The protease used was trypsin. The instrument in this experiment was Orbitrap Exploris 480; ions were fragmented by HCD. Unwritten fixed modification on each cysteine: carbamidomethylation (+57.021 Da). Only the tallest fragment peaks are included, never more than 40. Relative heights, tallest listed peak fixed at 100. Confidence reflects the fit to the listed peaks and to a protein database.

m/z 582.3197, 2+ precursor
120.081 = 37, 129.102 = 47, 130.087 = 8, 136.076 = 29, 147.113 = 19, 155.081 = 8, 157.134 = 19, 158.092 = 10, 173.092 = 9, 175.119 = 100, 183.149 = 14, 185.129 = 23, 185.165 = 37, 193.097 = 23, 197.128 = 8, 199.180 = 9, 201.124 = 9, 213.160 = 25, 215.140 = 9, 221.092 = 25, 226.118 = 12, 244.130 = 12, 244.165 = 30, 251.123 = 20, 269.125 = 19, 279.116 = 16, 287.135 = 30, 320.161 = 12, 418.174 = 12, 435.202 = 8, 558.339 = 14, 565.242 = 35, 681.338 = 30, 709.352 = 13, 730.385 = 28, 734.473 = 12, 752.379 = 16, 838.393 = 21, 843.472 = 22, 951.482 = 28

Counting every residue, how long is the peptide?
11 residues long.

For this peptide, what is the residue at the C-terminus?
Lysine, K.

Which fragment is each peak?
y1 at 147.113, y2 at 244.165, y7 at 709.352, y8 at 838.393, y9 at 951.482, b2 at 213.160, y1-H2O at 129.102, y1-NH3 at 130.087, a2 at 185.165, imm. F at 120.081

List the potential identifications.
VLIESSFGSPK
Probability correct: 99%
Runners-up: none close

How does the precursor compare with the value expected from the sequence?
Using the theoretical m/z of 582.3190, one obtains an error of +1.3 ppm.

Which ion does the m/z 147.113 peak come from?
The ion y1 accounts for m/z 147.113: the last residue (K), charge 1+.

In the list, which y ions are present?
y1, y2, y7, y8 and y9.